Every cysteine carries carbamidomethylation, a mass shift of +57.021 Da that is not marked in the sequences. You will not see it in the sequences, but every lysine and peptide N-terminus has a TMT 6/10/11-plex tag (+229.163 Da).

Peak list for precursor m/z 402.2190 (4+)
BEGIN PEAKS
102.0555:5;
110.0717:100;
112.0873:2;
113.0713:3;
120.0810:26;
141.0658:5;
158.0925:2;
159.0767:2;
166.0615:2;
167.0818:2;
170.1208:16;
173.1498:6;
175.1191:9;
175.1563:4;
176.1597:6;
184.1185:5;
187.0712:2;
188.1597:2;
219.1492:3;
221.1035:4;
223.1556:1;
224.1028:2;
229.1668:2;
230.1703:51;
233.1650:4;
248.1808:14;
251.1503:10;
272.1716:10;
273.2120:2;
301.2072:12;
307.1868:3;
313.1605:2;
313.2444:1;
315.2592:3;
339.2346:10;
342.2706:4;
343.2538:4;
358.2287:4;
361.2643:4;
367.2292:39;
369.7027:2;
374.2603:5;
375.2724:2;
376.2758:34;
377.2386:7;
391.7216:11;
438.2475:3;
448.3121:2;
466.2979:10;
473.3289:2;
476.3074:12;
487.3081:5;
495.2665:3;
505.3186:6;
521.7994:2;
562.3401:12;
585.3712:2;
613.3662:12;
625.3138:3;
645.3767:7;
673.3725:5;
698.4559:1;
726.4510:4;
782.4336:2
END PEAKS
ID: HVFIHT[+79.9663]GEK
Confidence: 99%
Runners-up: none
Modified residues: phosphorylation on T6 | Calculated monoisotopic mass: 1604.8482 Da | Error: -0.8 ppm | Matched intensity: 67% | Measured neutral mass: 1604.847 Da | Order taken from the database: H5-T6
Fragment annotation: imm E = 102.0555 | imm H = 110.0717 | imm F = 120.0810 | internal GE-CO = 159.0767 | b(1)(2+) = 184.1185 | internal GE = 187.0712 | internal IH-CO = 223.1556 | whole tag = 230.1703 | internal IH = 251.1503 | b(3)(2+) = 307.1868 | a(1) = 339.2346 | b(1) = 367.2292 | y(1) = 376.2758 | y(5)-H3PO4(2+) = 391.7216 | b(2) = 466.2979 | y(2)-H2O = 487.3081 | y(2) = 505.3186 | y(7)-H3PO4(2+) = 521.7994 | y(3) = 562.3401 | a(3) = 585.3712 | b(3) = 613.3662 | y(4)-H3PO4 = 645.3767 | a(4) = 698.4559 | b(4) = 726.4510 | y(5)-H3PO4 = 782.4336

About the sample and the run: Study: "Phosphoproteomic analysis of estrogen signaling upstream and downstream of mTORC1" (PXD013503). Sample: Homo sapiens. Sample conditions: strain: MCF-7; material: cells; mixed conditions: estrogen; estrogen plus rapamycin. Run on Q Exactive.